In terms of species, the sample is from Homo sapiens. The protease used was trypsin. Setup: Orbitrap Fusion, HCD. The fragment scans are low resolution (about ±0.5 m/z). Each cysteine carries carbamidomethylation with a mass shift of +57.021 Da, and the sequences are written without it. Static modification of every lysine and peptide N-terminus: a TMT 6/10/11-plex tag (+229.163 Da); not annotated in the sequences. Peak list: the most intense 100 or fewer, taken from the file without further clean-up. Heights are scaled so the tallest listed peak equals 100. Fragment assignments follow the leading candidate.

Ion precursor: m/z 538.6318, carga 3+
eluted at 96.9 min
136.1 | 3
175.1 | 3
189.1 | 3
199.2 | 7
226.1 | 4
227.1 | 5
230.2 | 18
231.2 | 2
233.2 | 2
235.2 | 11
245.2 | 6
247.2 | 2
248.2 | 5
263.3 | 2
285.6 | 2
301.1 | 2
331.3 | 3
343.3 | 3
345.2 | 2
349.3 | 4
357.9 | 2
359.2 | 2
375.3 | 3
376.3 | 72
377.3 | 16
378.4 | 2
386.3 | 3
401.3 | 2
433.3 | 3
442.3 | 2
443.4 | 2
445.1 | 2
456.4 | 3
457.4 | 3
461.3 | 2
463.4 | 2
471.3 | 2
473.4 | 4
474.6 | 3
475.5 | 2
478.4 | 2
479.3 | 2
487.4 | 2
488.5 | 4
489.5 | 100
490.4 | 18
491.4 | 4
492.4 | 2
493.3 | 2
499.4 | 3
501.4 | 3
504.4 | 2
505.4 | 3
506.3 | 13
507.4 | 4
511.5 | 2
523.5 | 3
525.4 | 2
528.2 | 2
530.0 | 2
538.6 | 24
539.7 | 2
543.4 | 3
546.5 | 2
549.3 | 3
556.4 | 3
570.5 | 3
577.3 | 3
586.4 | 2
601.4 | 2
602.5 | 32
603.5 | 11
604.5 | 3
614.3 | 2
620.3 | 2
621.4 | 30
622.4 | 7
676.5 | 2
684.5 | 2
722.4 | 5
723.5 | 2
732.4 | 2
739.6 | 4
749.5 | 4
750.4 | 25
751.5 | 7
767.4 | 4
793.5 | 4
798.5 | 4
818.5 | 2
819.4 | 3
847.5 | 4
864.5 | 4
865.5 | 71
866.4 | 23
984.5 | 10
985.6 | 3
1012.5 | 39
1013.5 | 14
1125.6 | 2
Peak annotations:
ion	m/z
a1	349.3
y4++	375.3
y1	376.3
y2	489.5
y2 M+1	490.4
a3	549.3
b3	577.3
y3	602.5
y3 M+1	603.5
y4	749.5
b5-H2O	847.5
b5	865.5
b5 M+1	866.4
a6	984.5
b6	1012.5
b6 M+1	1013.5
b7	1125.6
Assignment: M[+15.9949]AECQFIIK (99%)
Modifications: oxidation on M1
Cleavages seen: 5 of 8
Organism: Homo sapiens
Measured neutral mass: 1612.874 Da
Cleavage: one end was not made by the enzyme
Order taken from the database: M1-E3, C4-Q5